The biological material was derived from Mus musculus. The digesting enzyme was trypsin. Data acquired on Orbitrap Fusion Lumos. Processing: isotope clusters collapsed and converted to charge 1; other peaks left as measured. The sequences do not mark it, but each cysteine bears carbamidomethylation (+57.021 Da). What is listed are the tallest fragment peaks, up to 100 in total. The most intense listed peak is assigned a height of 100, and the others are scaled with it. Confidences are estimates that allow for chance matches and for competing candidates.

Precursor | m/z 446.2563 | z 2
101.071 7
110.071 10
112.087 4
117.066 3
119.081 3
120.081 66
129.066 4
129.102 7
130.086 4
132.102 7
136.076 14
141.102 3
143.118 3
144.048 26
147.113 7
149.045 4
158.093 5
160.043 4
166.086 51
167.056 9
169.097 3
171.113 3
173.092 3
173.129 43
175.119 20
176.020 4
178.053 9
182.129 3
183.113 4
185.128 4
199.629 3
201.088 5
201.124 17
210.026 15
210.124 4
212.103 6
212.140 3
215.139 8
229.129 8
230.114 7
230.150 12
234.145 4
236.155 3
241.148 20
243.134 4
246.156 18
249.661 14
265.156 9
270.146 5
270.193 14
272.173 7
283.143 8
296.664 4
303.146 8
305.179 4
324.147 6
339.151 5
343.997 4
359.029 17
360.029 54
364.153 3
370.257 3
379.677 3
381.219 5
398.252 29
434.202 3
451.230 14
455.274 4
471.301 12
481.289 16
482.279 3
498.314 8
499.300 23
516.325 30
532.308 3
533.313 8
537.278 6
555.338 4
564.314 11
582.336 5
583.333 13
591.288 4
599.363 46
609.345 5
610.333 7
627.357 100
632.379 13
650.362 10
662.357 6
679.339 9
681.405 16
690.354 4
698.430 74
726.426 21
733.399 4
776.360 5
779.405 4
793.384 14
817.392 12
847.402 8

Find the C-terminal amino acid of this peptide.
Phenylalanine, F.

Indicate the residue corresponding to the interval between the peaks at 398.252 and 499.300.
Subtraction gives 101.048, which matches the residue mass of threonine (T) (101.048).

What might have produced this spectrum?
RLQTQVF [highly likely]

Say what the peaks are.
627.357 -> b5, 698.430 -> a6, 120.081 -> F immonium, 166.086 -> y1, 599.363 -> a5, 398.252 -> b3, 499.300 -> b4, 726.426 -> b6, 241.148 -> b4-H2O++, 481.289 -> b4-H2O, 270.193 -> b2, 471.301 -> a4, 265.156 -> y2, 101.071 -> Q immonium, 610.333 -> b5-NH3, 609.345 -> b5-H2O, 305.179 -> b5-H2O++, 112.087 -> R-NH3 immonium, 370.257 -> a3

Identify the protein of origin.
Small ribosomal subunit protein uS4 (Rps9, Q6ZWN5), residues 109 to 115.

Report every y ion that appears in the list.
y1 and y2.

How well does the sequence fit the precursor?
That is an error of +0.7 ppm, since the calculated m/z is 446.2560.

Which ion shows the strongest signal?
m/z 627.357 is identified as b5, representing the first 5 residues (RLQTQ), charge 1+.